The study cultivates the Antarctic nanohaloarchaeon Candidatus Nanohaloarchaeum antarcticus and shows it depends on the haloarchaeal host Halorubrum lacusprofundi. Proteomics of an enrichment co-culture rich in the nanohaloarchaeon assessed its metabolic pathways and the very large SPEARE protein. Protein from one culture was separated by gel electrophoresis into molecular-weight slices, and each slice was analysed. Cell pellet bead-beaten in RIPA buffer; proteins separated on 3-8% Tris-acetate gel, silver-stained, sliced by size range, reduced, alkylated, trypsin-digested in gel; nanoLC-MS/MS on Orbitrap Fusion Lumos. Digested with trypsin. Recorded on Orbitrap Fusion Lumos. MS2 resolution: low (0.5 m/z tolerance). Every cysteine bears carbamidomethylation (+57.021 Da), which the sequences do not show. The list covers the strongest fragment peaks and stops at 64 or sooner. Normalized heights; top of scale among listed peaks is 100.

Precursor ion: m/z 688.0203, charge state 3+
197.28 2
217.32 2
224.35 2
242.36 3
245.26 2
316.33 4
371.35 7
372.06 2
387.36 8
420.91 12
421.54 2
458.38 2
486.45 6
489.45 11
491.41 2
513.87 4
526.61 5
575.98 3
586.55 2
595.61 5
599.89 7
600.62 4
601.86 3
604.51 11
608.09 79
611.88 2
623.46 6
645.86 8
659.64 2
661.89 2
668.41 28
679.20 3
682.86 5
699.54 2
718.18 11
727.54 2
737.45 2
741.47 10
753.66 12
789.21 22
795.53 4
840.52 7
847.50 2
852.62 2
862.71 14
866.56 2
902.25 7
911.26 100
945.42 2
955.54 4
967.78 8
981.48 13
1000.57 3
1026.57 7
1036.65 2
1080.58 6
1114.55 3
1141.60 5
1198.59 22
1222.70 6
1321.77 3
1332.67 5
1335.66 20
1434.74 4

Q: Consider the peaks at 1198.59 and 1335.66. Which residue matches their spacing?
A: Gap: 137.07 | Match: histidine (H) | Residue mass: 137.06

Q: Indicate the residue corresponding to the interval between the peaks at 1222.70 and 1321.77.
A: Gap: 99.07 | Match: valine (V) | Residue mass: 99.07

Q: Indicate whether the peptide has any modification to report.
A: No, none to report.

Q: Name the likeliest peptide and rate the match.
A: KLPFAAVHGDADVHDGGVTR
Probability correct: 99%
Runners-up: none found

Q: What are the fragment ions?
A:
911.26  y(18)^2+
608.09  y(18)^3+
668.41  y(13)^2+
1198.59  y(12)
789.21  y(16)^2+
1335.66  y(13)
862.71  y(17)^2+
420.91  y(8)^2+
753.66  y(15)^2+
604.51  y(6)
718.18  y(14)^2+
489.45  y(5)
741.47  y(7)
967.78  y(19)^2+
840.52  y(8)
599.89  y(12)^2+
1026.57  y(10)
371.35  y(7)^2+
1222.70  b(12)
486.45  b(4)
1141.60  y(11)
955.54  y(9)
513.87  y(10)^2+
1434.74  y(14)
242.36  b(2)
1321.77  b(13)
458.38  a(4)
699.54  a(7)
611.88  b(12)^2+
245.26  y(5)^2+
847.50  b(8)-17
1036.65  b(10)
727.54  b(7)